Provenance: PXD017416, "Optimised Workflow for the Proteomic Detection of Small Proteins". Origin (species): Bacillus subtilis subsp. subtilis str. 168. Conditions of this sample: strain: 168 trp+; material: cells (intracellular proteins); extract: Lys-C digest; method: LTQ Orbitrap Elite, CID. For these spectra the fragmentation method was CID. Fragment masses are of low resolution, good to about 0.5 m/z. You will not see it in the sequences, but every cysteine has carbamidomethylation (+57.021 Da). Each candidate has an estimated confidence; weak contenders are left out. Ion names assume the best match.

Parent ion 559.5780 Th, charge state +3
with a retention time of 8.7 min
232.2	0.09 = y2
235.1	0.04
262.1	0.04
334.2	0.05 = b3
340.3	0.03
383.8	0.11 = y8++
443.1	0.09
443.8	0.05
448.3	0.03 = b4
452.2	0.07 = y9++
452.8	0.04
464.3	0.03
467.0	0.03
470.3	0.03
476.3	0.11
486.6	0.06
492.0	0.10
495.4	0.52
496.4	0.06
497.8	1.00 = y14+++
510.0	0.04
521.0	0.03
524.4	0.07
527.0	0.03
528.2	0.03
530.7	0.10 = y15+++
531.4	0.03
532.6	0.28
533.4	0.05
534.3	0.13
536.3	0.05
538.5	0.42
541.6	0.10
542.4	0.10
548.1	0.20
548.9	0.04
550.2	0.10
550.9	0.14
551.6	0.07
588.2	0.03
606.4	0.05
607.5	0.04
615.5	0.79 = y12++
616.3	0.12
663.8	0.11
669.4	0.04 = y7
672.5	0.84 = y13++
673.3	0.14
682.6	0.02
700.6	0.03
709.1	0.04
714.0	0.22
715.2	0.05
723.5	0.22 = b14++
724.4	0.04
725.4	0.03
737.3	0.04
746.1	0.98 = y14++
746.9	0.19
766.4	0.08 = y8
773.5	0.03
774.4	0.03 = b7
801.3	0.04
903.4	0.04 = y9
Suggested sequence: SVM(ox)NPNDHPHGGGEGR (0.99)
Molecular formula: C66H101N25O25S | Theoretical neutral mass: 1675.7121 Da | Precursor mass error: +0.0 ppm | Matched intensity: 51% | Bonds covered: 8 of 15 | Protein: Large ribosomal subunit protein uL2 (rplB, P42919) | Residues the ladder does not order: P5-D7, H10-E14, G15-R16